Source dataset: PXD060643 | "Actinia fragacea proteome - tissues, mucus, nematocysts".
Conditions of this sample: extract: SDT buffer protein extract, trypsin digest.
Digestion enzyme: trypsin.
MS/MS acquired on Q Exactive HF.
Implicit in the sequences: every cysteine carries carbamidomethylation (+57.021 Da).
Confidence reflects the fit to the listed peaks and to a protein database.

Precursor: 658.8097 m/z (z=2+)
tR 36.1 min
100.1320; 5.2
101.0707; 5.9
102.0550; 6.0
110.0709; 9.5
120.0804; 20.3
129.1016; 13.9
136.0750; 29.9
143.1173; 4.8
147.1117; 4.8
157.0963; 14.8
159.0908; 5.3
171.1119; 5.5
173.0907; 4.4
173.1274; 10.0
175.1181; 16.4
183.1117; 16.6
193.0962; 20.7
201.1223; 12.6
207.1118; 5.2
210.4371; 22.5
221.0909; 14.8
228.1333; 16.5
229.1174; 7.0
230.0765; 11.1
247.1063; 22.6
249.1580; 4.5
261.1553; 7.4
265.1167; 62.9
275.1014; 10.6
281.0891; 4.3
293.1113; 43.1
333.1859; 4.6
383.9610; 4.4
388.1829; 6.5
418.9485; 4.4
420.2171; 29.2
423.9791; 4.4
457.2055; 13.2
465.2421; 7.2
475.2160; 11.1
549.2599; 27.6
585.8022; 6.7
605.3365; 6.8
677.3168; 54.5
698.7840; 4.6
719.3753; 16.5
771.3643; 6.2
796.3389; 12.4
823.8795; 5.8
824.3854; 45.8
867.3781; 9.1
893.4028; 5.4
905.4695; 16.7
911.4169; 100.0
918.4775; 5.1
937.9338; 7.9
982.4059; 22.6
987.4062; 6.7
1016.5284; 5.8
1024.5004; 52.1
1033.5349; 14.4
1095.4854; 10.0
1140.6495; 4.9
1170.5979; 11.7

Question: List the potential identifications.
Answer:
1. EYLSFQESSAR - confident, 99%

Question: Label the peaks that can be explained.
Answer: 911.4169 [y8]; 265.1167 [a2]; 677.3168 [y6]; 1024.5004 [y9]; 824.3854 [y7]; 293.1113 [b2]; 136.0750 [Imm-Y]; 420.2171 [y4]; 549.2599 [y5]; 120.0804 [Imm-F]; 183.1117 [internal LS-18]; 175.1181 [y1]; 201.1223 [internal LS]; 475.2160 [b4-18]; 275.1014 [b2-18]; 173.1274 [internal LS-28]; 388.1829 [b3-18]; 102.0550 [a1]; 101.0707 [Imm-Q]; 893.4028 [y8-18]; 333.1859 [y3]